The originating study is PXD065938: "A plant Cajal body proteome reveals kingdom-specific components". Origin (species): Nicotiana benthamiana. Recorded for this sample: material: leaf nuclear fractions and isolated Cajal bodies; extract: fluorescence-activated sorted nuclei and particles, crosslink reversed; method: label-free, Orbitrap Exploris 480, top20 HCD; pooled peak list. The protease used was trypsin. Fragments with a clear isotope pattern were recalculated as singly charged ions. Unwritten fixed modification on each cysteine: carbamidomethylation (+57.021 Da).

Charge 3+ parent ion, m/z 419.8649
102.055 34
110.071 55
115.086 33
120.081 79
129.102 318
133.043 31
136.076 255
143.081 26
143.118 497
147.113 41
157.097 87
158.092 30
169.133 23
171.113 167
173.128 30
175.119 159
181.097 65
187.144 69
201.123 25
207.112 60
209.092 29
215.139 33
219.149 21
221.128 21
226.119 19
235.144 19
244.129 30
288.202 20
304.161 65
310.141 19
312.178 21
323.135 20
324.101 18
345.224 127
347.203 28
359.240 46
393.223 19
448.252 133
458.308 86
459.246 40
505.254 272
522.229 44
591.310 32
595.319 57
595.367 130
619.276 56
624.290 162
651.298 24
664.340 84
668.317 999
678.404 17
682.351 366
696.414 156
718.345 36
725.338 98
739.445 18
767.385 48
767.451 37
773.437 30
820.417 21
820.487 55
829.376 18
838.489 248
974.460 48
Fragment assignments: 175.119: y1 +R, 312.178: y2 +H, 459.246: y3 +F, 619.276: y4 +C, 310.141: y4^2, 718.345: y5 +V, 226.119: b2 +QP, 158.092: y1-17, 829.376: y6-18, 209.092: b2-17, 323.135: b3-17, 522.229: b5-18, 102.055: imm. E, 110.071: imm. H, 120.081: imm. F, 133.043: imm. C(cam)
ID: QPNAEVCFHR, probability 90%
Mods: only the fixed ones
Molecular formula: C53H80N18O16S
Calculated monoisotopic mass: 1256.5720 Da
Mass error: +0.7 ppm
Explained intensity: 12%
Bonds covered: 6 of 9
Protein: Uncharacterized protein LOC107761130 isoform X1 (LOC107761130, A0A1S3X4H5)
Residues: 101-110
Observed mass: 1256.573 Da
Order not fixed by the main ion series: Q1-P2, N3-E5